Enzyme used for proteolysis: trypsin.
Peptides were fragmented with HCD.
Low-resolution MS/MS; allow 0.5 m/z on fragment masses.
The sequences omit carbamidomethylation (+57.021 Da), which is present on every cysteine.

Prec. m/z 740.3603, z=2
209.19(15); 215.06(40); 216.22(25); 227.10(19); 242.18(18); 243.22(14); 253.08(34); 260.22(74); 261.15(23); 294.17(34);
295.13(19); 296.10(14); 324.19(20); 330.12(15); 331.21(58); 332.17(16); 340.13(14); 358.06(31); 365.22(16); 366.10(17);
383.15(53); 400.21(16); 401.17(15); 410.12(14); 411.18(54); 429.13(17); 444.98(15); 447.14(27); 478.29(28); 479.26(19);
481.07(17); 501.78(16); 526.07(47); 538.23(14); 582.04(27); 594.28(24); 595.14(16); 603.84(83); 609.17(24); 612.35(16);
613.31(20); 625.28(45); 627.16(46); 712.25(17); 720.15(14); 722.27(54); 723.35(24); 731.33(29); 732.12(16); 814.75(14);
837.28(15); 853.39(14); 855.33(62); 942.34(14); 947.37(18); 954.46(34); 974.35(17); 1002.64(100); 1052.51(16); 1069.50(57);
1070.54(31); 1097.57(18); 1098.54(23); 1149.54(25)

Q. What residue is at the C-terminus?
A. The residue is lysine (K).

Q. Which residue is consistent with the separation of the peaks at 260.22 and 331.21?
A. The step is 70.99; alanine (A) has residue mass 71.04 and matches it.

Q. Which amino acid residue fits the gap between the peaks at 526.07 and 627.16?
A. The peaks are 101.09 apart, matching threonine (T) with residue mass 101.05.

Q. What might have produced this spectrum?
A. DSAHDTIDFFALK - 0.99

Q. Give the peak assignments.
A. y2-H2O at 242.18; y2 at 260.22; y3 at 331.21; a4 at 383.15; b4 at 411.18; y4 at 478.29; b5 at 526.07; y10^2 at 603.84; b6-H2O at 609.17; y5 at 625.28; b6 at 627.16; b7-H2O at 722.27; p-H2O^2 at 731.33; b8-H2O at 837.28; y7 at 853.39; b8 at 855.33; y8 at 954.46; y9-NH3 at 1052.51; y9 at 1069.50; y9 iso1 at 1070.54; b10 at 1149.54

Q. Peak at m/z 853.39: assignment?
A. Assignment for m/z 853.39: y7, i.e. the last 7 residues (IDFFALK), charge 1+.

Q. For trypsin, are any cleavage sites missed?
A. None were missed.

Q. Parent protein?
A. Uncharacterized protein YhzB (yhzB, O31588), residues 99 to 111.

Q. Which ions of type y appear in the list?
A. y2, y3, y4, y5, y7, y8, y9 and y10.